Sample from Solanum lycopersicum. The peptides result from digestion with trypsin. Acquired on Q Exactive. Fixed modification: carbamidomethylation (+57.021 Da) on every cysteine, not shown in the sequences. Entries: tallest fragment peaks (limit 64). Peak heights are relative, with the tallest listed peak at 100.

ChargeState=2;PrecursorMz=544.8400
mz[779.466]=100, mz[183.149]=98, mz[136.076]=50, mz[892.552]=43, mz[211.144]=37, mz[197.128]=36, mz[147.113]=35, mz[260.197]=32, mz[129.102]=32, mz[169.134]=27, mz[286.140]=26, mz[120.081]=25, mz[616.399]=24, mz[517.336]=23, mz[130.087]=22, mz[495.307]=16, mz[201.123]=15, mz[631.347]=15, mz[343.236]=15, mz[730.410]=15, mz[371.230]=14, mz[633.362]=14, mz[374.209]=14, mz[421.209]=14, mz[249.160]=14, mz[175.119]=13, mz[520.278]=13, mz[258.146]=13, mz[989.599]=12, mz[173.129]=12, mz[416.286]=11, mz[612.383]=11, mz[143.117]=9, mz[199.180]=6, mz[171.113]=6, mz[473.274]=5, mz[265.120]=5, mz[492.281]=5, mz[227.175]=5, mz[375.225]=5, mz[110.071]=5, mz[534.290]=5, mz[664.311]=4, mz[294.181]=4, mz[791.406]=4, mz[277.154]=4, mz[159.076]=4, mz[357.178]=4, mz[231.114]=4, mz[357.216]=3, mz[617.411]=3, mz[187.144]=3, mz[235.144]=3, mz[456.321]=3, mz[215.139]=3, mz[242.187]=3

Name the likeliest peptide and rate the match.
VPIYVTGVIK (high, 99%)

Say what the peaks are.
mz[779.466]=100 y7, mz[183.149]=98 int PI-28, mz[136.076]=50 imm(Y), mz[892.552]=43 y8, mz[211.144]=37 int PI, mz[197.128]=36 b2, mz[147.113]=35 y1, mz[260.197]=32 y2, mz[129.102]=32 y1-18, mz[169.134]=27 a2, mz[286.140]=26 unassigned, mz[120.081]=25 unassigned, mz[616.399]=24 y6, mz[517.336]=23 y5, mz[130.087]=22 y1-17, mz[495.307]=16 y9^2, mz[201.123]=15 int VT, mz[631.347]=15 int PIYVTG, mz[343.236]=15 unassigned, mz[730.410]=15 b7, mz[371.230]=14 int TGVI, mz[633.362]=14 unassigned, mz[374.209]=14 int PIY, mz[421.209]=14 int YVTG, mz[249.160]=14 int IY-28, mz[175.119]=13 unassigned, mz[520.278]=13 unassigned, mz[258.146]=13 int VTG, mz[989.599]=12 y9, mz[173.129]=12 int VT-28, mz[416.286]=11 y4, mz[612.383]=11 unassigned, mz[143.117]=9 unassigned, mz[199.180]=6 unassigned, mz[171.113]=6 unassigned, mz[473.274]=5 b4, mz[265.120]=5 unassigned, mz[492.281]=5 unassigned, mz[227.175]=5 unassigned, mz[375.225]=5 unassigned, mz[110.071]=5 unassigned, mz[534.290]=5 unassigned, mz[664.311]=4 unassigned, mz[294.181]=4 unassigned, mz[791.406]=4 unassigned, mz[277.154]=4 int IY, mz[159.076]=4 int TG, mz[357.178]=4 unassigned, mz[231.114]=4 unassigned, mz[357.216]=3 int VTGV, mz[617.411]=3 unassigned, mz[187.144]=3 unassigned, mz[235.144]=3 unassigned, mz[456.321]=3 unassigned, mz[215.139]=3 unassigned, mz[242.187]=3 y2-18

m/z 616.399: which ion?
Ion: y6. m/z: 616.399. Corresponds to the last 6 residues (VTGVIK), charge 1+.

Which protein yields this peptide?
Dolichyl-diphosphooligosaccharide--protein glycosyltransferase subunit 2 (LOC101265028, A0A3Q7GHL8), residues 413 to 422.

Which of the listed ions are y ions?
y1, y2, y4, y5, y6, y7, y8 and y9.